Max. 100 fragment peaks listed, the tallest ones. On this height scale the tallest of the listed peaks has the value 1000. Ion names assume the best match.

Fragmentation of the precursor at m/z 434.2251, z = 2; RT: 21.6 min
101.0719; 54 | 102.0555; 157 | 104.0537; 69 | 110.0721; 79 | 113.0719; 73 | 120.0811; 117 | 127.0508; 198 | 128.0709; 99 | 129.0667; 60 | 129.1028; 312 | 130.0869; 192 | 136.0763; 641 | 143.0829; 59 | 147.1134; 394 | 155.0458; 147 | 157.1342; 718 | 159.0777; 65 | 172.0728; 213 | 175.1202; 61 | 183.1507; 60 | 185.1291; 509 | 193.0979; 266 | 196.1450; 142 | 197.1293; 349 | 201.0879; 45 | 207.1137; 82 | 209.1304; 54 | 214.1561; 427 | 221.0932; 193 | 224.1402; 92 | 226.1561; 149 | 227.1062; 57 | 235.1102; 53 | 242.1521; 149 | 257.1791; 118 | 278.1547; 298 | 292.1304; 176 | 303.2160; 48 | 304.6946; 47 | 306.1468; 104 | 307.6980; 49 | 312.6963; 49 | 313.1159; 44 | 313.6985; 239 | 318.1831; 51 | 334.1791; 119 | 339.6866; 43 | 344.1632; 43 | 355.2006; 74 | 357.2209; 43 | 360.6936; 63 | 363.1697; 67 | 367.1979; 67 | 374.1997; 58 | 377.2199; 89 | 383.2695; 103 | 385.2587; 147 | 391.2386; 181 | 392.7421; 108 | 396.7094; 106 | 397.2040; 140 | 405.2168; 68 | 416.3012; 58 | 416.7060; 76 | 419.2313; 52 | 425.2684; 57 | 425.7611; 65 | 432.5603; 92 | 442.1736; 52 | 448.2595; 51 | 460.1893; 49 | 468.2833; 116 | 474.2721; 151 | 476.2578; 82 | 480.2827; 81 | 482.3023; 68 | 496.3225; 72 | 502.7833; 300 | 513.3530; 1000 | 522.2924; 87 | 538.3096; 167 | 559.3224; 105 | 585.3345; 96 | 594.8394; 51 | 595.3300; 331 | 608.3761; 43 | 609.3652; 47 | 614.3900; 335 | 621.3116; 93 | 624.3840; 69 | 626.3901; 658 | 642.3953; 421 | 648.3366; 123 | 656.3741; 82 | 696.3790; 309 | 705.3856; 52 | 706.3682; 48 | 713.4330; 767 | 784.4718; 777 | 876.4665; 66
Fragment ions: y1 147.11, y5 595.33, y1-H2O 129.10, y6 696.38, y2 278.15, b2 172.07, y1-NH3 130.09, y3 391.24, y4 538.31, b2-NH3 155.05, y7-NH3 2+ 397.20, imm(F) 120.08, y7-H2O 2+ 396.71, imm(M) 104.05, b5-NH3 460.19, b4-NH3 313.12, y6-H2O 2+ 339.69
Rank 1: GNTGFLMK - 0.99
Mods: none | Calculated monoisotopic mass: 866.4320 Da | Mass error: +4.2 ppm | Protein match: Sensory/regulatory protein RpfC (C3Y92_11755, A0A4P6HRE3)
Probably co-isolated: LALGYAAEPIRK, charge 3, m/z 434.59; its peaks: b2 185.13, y2 303.22, y3 416.30, y4 513.35, y5 642.40, y6 713.43, y7 784.47

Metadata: Conditions of this sample: material: cells; genotype: wild type; treatment: electron donor: methanol; dose: 20 mM; medium: sulfate basal medium with cobalt and vitamin B12; time: mid-exponential phase. Protein cleavage by trypsin. Note that the data were acquired on Orbitrap Exploris 480 with HCD fragmentation.